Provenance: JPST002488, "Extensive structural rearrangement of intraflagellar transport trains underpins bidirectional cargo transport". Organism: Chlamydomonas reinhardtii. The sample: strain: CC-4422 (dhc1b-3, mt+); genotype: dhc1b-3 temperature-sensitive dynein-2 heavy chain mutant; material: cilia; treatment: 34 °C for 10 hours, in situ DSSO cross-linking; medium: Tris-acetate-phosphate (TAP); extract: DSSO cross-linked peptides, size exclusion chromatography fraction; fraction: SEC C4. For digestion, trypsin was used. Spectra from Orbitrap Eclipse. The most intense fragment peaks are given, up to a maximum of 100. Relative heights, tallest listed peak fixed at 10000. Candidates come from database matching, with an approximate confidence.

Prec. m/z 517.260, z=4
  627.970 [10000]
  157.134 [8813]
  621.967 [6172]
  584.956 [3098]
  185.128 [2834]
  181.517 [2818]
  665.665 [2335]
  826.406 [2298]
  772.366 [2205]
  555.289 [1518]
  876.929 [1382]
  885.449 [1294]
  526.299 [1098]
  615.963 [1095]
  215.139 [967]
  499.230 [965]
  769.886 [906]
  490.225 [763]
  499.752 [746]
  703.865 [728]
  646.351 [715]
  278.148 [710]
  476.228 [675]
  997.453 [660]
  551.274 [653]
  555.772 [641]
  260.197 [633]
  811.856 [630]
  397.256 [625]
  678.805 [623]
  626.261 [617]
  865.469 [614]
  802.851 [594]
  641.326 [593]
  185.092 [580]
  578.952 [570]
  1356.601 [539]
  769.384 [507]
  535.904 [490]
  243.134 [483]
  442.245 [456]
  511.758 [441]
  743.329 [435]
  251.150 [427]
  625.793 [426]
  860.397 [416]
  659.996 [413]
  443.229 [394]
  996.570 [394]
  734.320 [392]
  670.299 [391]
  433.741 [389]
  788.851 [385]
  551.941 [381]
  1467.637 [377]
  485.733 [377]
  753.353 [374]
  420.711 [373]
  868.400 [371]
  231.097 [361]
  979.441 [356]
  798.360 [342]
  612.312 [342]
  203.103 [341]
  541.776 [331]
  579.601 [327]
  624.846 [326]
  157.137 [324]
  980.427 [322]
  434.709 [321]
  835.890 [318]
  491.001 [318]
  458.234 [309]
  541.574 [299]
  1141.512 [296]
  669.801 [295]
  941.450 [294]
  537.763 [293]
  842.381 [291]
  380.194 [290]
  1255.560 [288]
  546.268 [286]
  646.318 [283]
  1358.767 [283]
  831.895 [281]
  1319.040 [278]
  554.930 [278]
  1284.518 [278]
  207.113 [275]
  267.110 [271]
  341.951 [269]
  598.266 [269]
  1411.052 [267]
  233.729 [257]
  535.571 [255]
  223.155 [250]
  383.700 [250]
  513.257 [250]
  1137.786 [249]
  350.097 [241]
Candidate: ALETNMDRLHIMDEHLK
Posterior probability: 99%
Calculated mass: 2065.0085 Da; Precursor neutral mass: 2065.011 Da
Fragment annotation:
627.970 y15^3
157.134 a2
584.956 y14^3
185.128 b2
665.665 y16^3
826.406 y13^2
772.366 y6
876.929 y14^2
885.449 y7
526.299 y4
215.139 LE-CO internal
769.886 y12^2 isotope
703.865 y11^2
646.351 y10^2
551.274 y13^3
260.197 y2
397.256 y3
641.326 y5
769.384 y12^2
243.134 LE internal
511.758 y8^2
251.150 LH internal
443.229 y7^2
231.097 ET internal
203.103 ET-CO internal
941.450 y15^2
380.194 EHL internal
267.110 EH internal
223.155 LH-CO internal
513.257 y12^3